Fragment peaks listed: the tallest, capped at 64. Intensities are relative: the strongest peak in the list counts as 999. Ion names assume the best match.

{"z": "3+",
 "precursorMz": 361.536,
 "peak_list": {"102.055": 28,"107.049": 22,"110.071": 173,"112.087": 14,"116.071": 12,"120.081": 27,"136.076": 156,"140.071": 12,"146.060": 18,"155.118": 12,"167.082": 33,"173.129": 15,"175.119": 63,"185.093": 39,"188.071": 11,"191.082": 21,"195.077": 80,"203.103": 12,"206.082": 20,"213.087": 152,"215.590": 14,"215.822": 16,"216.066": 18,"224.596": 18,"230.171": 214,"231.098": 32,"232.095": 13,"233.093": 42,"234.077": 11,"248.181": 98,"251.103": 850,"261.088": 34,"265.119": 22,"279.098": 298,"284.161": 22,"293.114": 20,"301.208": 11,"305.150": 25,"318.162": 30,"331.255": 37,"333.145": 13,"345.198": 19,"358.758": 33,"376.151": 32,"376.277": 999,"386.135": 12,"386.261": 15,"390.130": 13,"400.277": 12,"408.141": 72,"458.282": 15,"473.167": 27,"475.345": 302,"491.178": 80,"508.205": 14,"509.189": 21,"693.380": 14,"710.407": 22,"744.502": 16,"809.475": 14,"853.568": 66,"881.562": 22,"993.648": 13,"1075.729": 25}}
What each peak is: 376.277 [y1], 475.345 [y2], 279.098 [b2], 408.141 [b3], 509.189 [b4], 261.088 [b2-H2O], 390.130 [b3-H2O], 491.178 [b4-H2O], 251.103 [a2], 203.103 [int ET-CO], 213.087 [int ET-H2O], 231.098 [int ET], 265.119 [int YE-CO], 293.114 [int YE], 102.055 [Imm-E], 136.076 [Imm-Y], 230.171 [cleaved tag]
Proposed sequence: DYETVVK(tmt) (prob. 98%)
PTMs: a TMT 6/10/11-plex tag on K7
Theoretical neutral mass: 1081.5858 Da
Share of listed intensity explained: 72%
Backbone bonds with an ion: 5 of 6
Protein match: Serine/threonine-protein phosphatase 5 (PPP5C, P53041)
Protein's organism: Homo sapiens
Observed mass: 1081.586 Da
Stretches of unproven order: D1-Y2

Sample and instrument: The sample under study is from Homo sapiens. Sample conditions: strain: iPSC line with NKX2-1 GFP and SFTPC tdTomato reporters; material: iPSC-derived alveolar epithelial type 2 cells; genotype: doxycycline-inducible KRAS G12D in AAVS1; extract: whole proteome; tmt mix: doxycycline vs vehicle. The proteins were cleaved with trypsin. Acquired on Q Exactive HF-X. These are deconvoluted peaks, so an ion of higher charge, the precursor included, can appear at its 1+ m/z.